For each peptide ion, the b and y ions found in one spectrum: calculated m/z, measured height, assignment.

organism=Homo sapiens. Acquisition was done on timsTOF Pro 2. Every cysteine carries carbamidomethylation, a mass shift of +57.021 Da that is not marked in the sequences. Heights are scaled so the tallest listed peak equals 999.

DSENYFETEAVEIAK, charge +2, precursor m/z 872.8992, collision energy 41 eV
331.234 401 y3
332.109 348 b3
446.152 723 b4
460.277 999 y4
609.215 548 b5
630.382 254 y6
756.284 153 b6
759.425 432 y7
860.472 207 y8
885.326 219 b7
989.515 266 y9
1115.416 338 b9
1136.583 404 y10
1299.647 235 y11

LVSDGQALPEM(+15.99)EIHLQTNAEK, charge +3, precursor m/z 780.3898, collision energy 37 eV
213.160 612 b2
300.192 418 b3
415.219 809 b4
461.235 444 y4
472.240 684 b5
527.288 608 y9^2
562.283 433 y5
600.299 699 b6
665.327 703 y11^2
671.336 399 b7
690.342 604 y6
729.848 539 y12^2
778.375 999 y13^2
784.420 403 b8
803.426 395 y7
834.917 452 y14^2
870.435 494 y15^2
934.465 357 y16^2
940.485 908 y8
962.975 327 y17^2
1020.489 346 y18^2
1032.507 456 b19^2
1053.569 277 y9
1064.005 418 y19^2
1113.539 479 y20^2
1182.611 429 y10
1555.742 87 y13

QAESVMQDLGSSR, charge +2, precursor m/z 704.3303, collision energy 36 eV
406.204 999 y4
416.178 601 b4
519.289 453 y5
634.315 779 y6
646.286 406 b6
762.374 428 y7
774.345 626 b7
893.415 567 y8
992.483 555 y9
1079.515 390 y10
1146.510 364 b11
1208.558 322 y11
1279.595 500 y12

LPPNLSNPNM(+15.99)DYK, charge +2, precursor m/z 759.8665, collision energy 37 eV
422.240 598 b4
425.203 859 y3
535.324 999 b5
622.356 327 b6
686.281 630 y5
736.399 163 b7
783.334 443 y6
897.377 514 y7
984.409 705 y8
1097.493 397 y9
1308.589 518 y11

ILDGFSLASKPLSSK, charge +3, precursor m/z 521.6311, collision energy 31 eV
234.145 333 y2
321.177 409 y3
399.224 674 b4
465.785 98 y9^2
531.314 999 y5
611.346 643 y12^2
633.324 454 b6
659.409 568 y6
668.859 965 y13^2
725.401 481 y14^2
746.441 837 y7
817.478 685 y8
930.562 333 y9
1017.594 280 y10